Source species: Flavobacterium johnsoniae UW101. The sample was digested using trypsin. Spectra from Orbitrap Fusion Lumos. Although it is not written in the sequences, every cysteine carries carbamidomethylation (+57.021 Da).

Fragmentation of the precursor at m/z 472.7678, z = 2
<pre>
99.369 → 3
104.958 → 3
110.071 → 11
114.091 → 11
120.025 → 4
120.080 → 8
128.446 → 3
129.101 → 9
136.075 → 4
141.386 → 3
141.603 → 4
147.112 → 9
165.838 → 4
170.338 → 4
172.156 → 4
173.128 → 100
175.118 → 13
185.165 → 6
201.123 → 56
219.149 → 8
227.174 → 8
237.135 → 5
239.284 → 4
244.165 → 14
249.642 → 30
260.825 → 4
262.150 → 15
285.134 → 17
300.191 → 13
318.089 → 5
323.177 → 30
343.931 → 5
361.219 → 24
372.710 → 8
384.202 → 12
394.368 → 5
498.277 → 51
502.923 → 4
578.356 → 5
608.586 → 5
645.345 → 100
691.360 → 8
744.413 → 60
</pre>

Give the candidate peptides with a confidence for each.
1. SLVFHVSR (confidence 0.99)

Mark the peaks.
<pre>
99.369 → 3 ?
104.958 → 3 ?
110.071 → 11 imm(H)
114.091 → 11 ?
120.025 → 4 ?
120.080 → 8 imm(F)
128.446 → 3 ?
129.101 → 9 ?
136.075 → 4 ?
141.386 → 3 ?
141.603 → 4 ?
147.112 → 9 ?
165.838 → 4 ?
170.338 → 4 ?
172.156 → 4 ?
173.128 → 100 a2
175.118 → 13 y1
185.165 → 6 ?
201.123 → 56 b2
219.149 → 8 ?
227.174 → 8 ?
237.135 → 5 internal HV
239.284 → 4 ?
244.165 → 14 ?
249.642 → 30 y4^2
260.825 → 4 ?
262.150 → 15 y2
285.134 → 17 internal FH
300.191 → 13 b3
318.089 → 5 ?
323.177 → 30 y5^2
343.931 → 5 ?
361.219 → 24 y3
372.710 → 8 y6^2
384.202 → 12 internal VFH
394.368 → 5 ?
498.277 → 51 y4
502.923 → 4 ?
578.356 → 5 ?
608.586 → 5 ?
645.345 → 100 y5
691.360 → 8 ?
744.413 → 60 y6
</pre>

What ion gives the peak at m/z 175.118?
The ion at m/z 175.118 is y1, corresponding to the last residue (R), charge 1+.